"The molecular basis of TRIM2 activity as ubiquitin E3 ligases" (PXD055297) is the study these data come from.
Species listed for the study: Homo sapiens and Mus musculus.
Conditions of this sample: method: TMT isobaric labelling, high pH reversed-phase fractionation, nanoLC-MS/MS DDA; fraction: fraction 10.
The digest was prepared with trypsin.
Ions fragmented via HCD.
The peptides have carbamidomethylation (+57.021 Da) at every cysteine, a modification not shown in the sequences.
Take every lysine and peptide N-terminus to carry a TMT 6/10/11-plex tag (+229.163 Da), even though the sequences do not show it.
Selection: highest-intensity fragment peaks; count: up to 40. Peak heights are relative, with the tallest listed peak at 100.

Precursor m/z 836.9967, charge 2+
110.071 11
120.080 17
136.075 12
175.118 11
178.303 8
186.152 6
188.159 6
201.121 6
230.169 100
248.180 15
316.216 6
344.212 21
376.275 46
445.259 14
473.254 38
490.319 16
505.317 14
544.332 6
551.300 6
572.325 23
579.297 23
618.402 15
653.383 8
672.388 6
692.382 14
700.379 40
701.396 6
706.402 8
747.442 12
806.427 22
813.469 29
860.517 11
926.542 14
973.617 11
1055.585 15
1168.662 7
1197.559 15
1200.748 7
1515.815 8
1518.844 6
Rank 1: NEVQLLEIEK
Est. probability: 0.99
Modifications: only the fixed ones; Molecular formula: C69[13C]8H131N15[15N]2O23; Calculated mass: 1671.9813 Da; Precursor error: -1.5 ppm; Intensity explained: 66%; Cleavages seen: 9 of 9; From protein: MORC family CW-type zinc finger protein 3 (Morc3, F7BJB9); Order not shown by the fragments: none
Fragment matches:
110.071 11 none
120.080 17 none
136.075 12 none
175.118 11 none
178.303 8 none
186.152 6 none
188.159 6 none
201.121 6 none
230.169 100 intact tag
248.180 15 none
316.216 6 a1
344.212 21 b1
376.275 46 y1
445.259 14 a2
473.254 38 b2
490.319 16 none
505.317 14 y2
544.332 6 a3
551.300 6 none
572.325 23 b3
579.297 23 none
618.402 15 y3
653.383 8 none
672.388 6 a4
692.382 14 none
700.379 40 b4
701.396 6 none
706.402 8 none
747.442 12 y4
806.427 22 none
813.469 29 b5
860.517 11 y5
926.542 14 b6
973.617 11 y6
1055.585 15 b7
1168.662 7 b8
1197.559 15 none
1200.748 7 y8
1515.815 8 none
1518.844 6 none